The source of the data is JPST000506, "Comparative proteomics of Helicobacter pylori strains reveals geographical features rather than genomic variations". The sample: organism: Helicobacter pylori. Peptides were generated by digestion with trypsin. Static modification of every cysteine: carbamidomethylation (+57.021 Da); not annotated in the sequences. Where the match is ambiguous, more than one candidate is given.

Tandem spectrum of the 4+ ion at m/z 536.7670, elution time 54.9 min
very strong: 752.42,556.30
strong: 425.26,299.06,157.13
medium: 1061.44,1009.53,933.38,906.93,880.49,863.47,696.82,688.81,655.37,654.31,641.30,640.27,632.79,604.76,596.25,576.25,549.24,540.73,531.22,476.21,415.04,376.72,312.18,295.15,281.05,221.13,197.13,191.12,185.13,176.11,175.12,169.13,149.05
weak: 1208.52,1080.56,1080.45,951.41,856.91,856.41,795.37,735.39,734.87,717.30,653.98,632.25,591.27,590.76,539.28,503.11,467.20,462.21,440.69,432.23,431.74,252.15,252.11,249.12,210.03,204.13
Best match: LAFTNEHNHAEQPVMIHR
Estimated probability: 99%
Modified residues: none
Chemical formula: C93H142N30O27S
Precursor mass error: +0.4 ppm
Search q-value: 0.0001
Assignments: a2 = 157.13; int. PV-CO = 169.13; y1 = 175.12; b2 = 185.13; int. PV = 197.13; int. FT-CO = 221.13; int. FT = 249.12; int. HN = 252.11; y2-NH3 = 295.15; y2 = 312.18; y6++ = 376.72; y3 = 425.26; y7-NH3++ = 432.23; y4-NH3 = 539.28; y4 = 556.30; b11++ = 632.79; y16+++ = 653.98; y16+++ isotope = 654.31; y5 = 655.37; b12++ = 696.82; y12++ = 734.87; y6-NH3 = 735.39; y6 = 752.42; y14++ = 856.41; y14++ isotope = 856.91; y15++ = 906.93; y8 = 1009.53; y9 = 1080.56